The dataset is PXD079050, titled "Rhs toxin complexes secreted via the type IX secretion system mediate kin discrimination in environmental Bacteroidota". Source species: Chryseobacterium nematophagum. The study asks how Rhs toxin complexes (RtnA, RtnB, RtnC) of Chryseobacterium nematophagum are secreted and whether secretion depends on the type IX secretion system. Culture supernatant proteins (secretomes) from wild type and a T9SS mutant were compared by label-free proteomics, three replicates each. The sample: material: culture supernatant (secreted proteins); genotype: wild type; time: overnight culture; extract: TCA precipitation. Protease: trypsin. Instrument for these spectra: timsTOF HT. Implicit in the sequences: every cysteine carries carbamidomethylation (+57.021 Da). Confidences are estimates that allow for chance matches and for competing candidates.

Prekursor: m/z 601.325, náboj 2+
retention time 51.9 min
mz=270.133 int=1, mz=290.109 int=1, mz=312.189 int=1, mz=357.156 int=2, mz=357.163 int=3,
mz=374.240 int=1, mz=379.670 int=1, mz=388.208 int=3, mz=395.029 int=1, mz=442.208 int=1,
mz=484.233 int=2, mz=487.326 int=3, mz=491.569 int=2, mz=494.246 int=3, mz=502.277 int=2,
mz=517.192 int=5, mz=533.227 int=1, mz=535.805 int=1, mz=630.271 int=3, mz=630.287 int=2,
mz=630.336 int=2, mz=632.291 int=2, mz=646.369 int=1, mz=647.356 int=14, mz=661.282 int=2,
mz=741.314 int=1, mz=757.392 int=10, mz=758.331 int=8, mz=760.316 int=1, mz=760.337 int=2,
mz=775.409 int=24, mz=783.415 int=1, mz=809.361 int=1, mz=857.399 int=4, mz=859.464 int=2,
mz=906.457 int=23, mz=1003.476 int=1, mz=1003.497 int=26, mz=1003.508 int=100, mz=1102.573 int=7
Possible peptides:
  VVPMQCLQVK (0.99)
Mods: only the fixed ones | Monoisotopic mass: 1200.6359 Da | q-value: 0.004 | Observed mass: 1200.635 Da
Interpreted peaks:
mz=270.133 int=1 [none], mz=290.109 int=1 [none], mz=312.189 int=1 [none], mz=357.156 int=2 [none], mz=357.163 int=3 [none],
mz=374.240 int=1 [y3], mz=379.670 int=1 [none], mz=388.208 int=3 [y6++], mz=395.029 int=1 [none], mz=442.208 int=1 [none],
mz=484.233 int=2 [none], mz=487.326 int=3 [y4], mz=491.569 int=2 [none], mz=494.246 int=3 [none], mz=502.277 int=2 [none],
mz=517.192 int=5 [internal PMQC], mz=533.227 int=1 [none], mz=535.805 int=1 [none], mz=630.271 int=3 [internal PMQCL], mz=630.287 int=2 [none],
mz=630.336 int=2 [y5-NH3], mz=632.291 int=2 [none], mz=646.369 int=1 [none], mz=647.356 int=14 [y5], mz=661.282 int=2 [none],
mz=741.314 int=1 [none], mz=757.392 int=10 [none], mz=758.331 int=8 [internal PMQCLQ], mz=760.316 int=1 [none], mz=760.337 int=2 [none],
mz=775.409 int=24 [y6], mz=783.415 int=1 [none], mz=809.361 int=1 [none], mz=857.399 int=4 [none], mz=859.464 int=2 [none],
mz=906.457 int=23 [y7], mz=1003.476 int=1 [none], mz=1003.497 int=26 [none], mz=1003.508 int=100 [y8], mz=1102.573 int=7 [y9]